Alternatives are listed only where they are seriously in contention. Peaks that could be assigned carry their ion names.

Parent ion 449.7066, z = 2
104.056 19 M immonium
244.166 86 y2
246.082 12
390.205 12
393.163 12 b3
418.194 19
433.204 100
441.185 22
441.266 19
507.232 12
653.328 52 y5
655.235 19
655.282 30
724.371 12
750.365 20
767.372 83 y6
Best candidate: MNFFDPK, probability 98%
Mods: none; Molecular formula: C42H59N9O11S; Calculated mass: 897.4055 Da; Share of listed intensity explained: 47%; Bond coverage: 4 of 6; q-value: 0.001; Observed mass: 897.399 Da; Order not shown by the fragments: F4-D5, P6-K7

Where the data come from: The sample material stems from Opisthorchis viverrini. Sample conditions: material: 120k extracellular vesicles from adult worm excretory/secretory products; medium: RPMI 1640 with 1% glucose; extract: surface peptides (trypsin shaving). Digestion enzyme: trypsin. Note that the instrument was TripleTOF 6600.